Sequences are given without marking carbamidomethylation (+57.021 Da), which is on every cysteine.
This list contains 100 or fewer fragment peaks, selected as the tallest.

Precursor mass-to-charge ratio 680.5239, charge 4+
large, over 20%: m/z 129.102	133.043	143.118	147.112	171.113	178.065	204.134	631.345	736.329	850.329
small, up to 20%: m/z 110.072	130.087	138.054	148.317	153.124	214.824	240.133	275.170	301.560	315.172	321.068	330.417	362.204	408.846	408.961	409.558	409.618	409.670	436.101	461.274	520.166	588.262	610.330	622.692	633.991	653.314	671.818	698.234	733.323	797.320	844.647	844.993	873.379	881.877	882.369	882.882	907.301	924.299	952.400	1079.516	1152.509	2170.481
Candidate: AVCCDDHVHCCPENTKCDVSAGK - 99%
Modified residues: only the fixed ones
Monoisotopic mass: 2718.0713 Da
Precursor mass error: -1.8 ppm
Bonds covered: 11 of 22
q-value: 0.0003
Observed mass: 2718.066 Da
Order taken from the database: A1-V2, C3-V8, H9-C10, P12-E13, N14-K16, C17-D18
Annotation: 147.112 -> y1 +K, 204.134 -> y2 +G, 275.170 -> y3 +A, 362.204 -> y4 +S, 461.274 -> y5 +V, 736.329 -> y7 +CD, 1079.516 -> y10 +NTK, 653.314 -> y12++ +PE, 733.323 -> y13++ +C, 881.877 -> y15++ +HC, 850.329 -> y21+++, 171.113 -> b2 +AV, 129.102 -> y1-H2O, 130.087 -> y1-NH3, 143.118 -> a2, 110.072 -> immonium H, 133.043 -> immonium C(cam)

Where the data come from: Species: Dreissena rostriformis bugensis. Proteins were subjected to digestion with trypsin. For these measurements the instrument was Q Exactive HF-X.